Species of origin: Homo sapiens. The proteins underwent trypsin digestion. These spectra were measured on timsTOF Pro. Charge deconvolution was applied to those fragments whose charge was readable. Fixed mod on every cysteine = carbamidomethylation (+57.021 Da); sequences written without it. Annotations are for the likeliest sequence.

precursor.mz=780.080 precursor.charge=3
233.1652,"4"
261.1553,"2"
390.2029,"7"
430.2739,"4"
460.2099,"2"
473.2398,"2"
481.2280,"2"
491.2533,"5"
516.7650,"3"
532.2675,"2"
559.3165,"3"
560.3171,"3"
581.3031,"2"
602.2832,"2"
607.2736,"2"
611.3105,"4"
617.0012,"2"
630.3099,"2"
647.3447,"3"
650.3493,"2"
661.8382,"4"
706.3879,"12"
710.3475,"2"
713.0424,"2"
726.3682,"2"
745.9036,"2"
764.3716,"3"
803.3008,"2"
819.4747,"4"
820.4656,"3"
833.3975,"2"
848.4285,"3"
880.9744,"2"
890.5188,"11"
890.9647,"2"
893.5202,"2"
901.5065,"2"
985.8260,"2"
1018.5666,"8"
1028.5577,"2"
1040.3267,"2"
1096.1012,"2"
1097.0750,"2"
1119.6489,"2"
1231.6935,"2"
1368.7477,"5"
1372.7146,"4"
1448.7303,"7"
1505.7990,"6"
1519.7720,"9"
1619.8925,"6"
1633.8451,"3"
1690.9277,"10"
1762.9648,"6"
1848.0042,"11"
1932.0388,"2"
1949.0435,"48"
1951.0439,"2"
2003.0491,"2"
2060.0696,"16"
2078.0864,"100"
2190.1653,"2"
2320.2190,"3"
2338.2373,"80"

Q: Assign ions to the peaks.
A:
y4 430.27
y5 +E 559.32
y6 +F 706.39
y7 +L 819.47
y8 +A 890.52
y9 +Q 1018.57
y11 +NV 1231.69
y12 +H 1368.75
y13 +H 1505.80
y16 2+ +AAL 880.97
y17 +S 1848.00
y18 +T 1949.04
y18 3+ 650.35
y19 +E 2078.09
y20 2+ +I 1096.10
b2 +FI 261.16
b3 +E 390.20
b4 +T 491.25
b11 2+ 611.31
b13 +VQ 1448.73
b14 +A 1519.77
y18-NH3 1932.04
y19-H2O 2060.07
b4-H2O 473.24
a2 233.17
precursor 2338.24

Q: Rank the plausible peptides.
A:
* FIETSAALHHNVQALFEGVVR (99%)